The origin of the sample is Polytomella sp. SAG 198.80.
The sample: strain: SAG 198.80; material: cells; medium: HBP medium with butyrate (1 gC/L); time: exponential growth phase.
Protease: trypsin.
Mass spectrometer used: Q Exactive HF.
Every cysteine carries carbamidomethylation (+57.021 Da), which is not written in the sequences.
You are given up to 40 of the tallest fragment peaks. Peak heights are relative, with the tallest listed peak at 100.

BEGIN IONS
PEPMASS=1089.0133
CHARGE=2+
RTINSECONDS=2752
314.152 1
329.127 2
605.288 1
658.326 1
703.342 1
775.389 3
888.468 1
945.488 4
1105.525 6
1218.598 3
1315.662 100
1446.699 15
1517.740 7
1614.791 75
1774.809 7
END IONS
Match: LSMACPAMPLCGLAVTEAER, high, 99%
Elemental formula: C90H153N25O29S4 | Share of listed intensity explained: 100% | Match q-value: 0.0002 | Order taken from the database: L1-A4, A14-V15, T16-R20
Peak identities: 314.152 (b3-H2O); 329.127 (internal ACP); 605.288 (y5); 658.326 (y12²⁺); 775.389 (y7); 888.468 (y8); 945.488 (y9); 1105.525 (y10); 1218.598 (y11); 1315.662 (y12); 1446.699 (y13); 1517.740 (y14); 1614.791 (y15); 1774.809 (y16)